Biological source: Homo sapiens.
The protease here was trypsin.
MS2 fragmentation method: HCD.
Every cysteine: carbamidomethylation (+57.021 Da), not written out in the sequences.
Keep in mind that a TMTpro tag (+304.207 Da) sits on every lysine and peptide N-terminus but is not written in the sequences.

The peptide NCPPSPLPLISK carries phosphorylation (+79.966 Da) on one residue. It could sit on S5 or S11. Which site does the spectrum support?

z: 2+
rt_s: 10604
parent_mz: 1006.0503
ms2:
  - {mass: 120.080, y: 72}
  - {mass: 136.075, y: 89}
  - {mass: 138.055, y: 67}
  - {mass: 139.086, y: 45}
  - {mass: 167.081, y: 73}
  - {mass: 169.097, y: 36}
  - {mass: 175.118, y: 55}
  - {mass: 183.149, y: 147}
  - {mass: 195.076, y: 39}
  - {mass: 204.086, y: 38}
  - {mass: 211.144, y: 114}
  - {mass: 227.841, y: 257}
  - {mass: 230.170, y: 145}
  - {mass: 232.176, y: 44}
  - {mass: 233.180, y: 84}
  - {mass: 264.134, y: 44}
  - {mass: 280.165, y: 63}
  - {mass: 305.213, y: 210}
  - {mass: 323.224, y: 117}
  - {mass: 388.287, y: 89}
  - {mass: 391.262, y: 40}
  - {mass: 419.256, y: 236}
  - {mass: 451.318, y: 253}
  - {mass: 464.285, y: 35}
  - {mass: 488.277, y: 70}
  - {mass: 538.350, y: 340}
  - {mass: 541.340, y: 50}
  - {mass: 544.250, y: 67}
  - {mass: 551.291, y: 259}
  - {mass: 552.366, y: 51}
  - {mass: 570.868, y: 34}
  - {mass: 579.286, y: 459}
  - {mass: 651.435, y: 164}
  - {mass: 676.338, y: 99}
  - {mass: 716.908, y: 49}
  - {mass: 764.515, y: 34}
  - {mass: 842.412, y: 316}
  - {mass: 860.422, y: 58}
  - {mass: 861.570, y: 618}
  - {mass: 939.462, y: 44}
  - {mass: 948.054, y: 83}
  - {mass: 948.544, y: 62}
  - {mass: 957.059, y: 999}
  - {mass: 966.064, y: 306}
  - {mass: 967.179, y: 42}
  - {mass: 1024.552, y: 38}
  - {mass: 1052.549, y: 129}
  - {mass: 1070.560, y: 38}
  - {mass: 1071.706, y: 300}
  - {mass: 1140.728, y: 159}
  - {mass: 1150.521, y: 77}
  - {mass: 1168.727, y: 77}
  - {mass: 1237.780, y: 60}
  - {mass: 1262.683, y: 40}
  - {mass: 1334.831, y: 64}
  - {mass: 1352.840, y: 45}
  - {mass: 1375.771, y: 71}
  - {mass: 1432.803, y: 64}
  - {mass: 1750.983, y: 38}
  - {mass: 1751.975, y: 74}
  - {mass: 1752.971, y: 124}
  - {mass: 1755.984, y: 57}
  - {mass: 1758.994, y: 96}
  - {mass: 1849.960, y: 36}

Modification site S5, peptide NCPPS[Phospho]PLPLISK. Take y2 at 538.350, y5 at 861.570 and y7 at 1071.706: this evidence fits S5 and not S11.

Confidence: very strong, 99%
Annotation: 183.149 int. PL-CO | 211.144 int. PL | 305.213 whole tag | 391.262 a1 | 419.256 b1 | 451.318 y1 | 538.350 y2 | 551.291 a2 | 570.868 y8-H3PO4++ | 579.286 b2 | 651.435 y3 | 676.338 b3 | 716.908 y10++ | 764.515 y4 | 842.412 b5-H3PO4 | 861.570 y5 | 939.462 b6-H3PO4 | 957.059 precursor-H3PO4++ | 1052.549 b7-H3PO4 | 1071.706 y7 | 1140.728 y8-H3PO4 | 1150.521 b7 | 1237.780 y9-H3PO4 | 1262.683 b9-H3PO4 | 1334.831 y10-H3PO4 | 1375.771 b10-H3PO4 | 1432.803 y10